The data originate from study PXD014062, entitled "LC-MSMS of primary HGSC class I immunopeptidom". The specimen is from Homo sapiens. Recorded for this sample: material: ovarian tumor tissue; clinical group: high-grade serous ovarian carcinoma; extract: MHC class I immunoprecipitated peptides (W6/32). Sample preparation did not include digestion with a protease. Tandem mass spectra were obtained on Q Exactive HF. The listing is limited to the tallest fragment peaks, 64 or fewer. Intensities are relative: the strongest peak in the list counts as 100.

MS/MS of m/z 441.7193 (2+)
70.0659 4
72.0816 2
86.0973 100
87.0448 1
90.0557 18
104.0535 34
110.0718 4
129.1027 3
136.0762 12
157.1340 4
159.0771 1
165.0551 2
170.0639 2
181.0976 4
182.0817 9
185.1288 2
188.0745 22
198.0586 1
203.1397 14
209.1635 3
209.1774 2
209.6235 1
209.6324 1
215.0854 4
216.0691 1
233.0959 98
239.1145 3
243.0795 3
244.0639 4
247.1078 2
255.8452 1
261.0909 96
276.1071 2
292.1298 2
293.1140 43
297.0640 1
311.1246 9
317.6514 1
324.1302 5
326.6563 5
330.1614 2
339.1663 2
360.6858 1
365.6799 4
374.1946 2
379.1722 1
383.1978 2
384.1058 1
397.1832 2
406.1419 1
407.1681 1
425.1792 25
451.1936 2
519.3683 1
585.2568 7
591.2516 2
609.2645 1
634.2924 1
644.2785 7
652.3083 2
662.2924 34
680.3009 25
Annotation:
y1 +A	90.0557
y2 +L	203.1397
b3 +GEH	324.1302
b4 +T	425.1792
b6 +PS	609.2645
b7 +A	680.3009
y2-18	185.1288
b4-18	407.1681
b6-18	591.2516
b7-18	662.2924
a2	159.0771
a4	397.1832
a7	652.3083
imm. P	70.0659
imm. L/I	86.0973
imm. H	110.0718
Candidate: GEHTPSALA (prob. 99%)
Modified residues: none
Monoisotopic mass: 881.4243 Da
Precursor error: -0.3 ppm
Matched intensity: 37%
Bonds covered: 5 of 8
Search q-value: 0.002
Source protein: Fructose-bisphosphate aldolase A (ALDOA, P04075)
Position in protein: 155-163
Organism: Homo sapiens
Measured neutral mass: 881.424 Da
Order not shown by the fragments: G1-H3, P5-S6